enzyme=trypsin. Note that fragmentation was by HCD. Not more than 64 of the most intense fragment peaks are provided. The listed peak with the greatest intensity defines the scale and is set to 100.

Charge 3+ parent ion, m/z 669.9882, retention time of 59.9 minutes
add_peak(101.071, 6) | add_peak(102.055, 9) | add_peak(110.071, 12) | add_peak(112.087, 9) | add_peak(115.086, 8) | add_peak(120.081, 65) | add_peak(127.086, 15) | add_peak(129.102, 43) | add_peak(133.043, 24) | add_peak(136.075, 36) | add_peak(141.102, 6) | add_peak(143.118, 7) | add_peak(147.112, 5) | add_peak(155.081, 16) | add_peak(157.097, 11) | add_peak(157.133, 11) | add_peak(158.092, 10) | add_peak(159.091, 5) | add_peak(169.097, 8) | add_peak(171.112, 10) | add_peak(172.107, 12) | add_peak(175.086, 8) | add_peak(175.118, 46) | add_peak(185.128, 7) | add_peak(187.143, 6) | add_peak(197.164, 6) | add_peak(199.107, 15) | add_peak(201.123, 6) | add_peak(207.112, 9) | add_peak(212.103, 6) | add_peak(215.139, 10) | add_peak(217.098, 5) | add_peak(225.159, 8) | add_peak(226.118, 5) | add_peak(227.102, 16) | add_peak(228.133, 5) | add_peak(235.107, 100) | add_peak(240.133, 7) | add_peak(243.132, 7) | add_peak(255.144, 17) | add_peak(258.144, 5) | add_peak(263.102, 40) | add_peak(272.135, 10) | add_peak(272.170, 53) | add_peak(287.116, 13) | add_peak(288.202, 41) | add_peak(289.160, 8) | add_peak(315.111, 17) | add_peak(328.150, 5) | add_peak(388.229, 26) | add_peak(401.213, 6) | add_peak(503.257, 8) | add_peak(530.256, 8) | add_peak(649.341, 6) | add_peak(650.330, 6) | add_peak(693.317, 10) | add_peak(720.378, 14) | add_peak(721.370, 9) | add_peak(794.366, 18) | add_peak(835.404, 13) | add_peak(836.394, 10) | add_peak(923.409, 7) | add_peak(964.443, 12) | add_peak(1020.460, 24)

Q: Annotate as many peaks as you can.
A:
- y1, 175.118
- y2, 272.170
- y3, 401.213
- y4, 530.256
- y5, 693.317
- y6, 794.366
- y7, 923.409
- y8, 1020.460
- b2, 157.097
- y1-NH3, 158.092
- y2-NH3, 255.144
- a2, 129.102
- int GLS-H2O, 240.133
- int GLS, 258.144
- int PGC[Carbamidomethyl], 315.111
- int PET, 328.150
- immonium E, 102.055
- immonium R-NH3, 112.087
- immonium F, 120.081
- immonium C(cam), 133.043
- immonium Y, 136.075

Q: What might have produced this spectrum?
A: GVLGLSFPGC[Carbamidomethyl]PETYEEPR 99%
Another precursor seems to contribute: DFLEDAFNVNR [z=2] - b2 263.102, y2 289.160, y3 388.229, y5 649.341, y6 720.378, y7 835.404, y8 964.443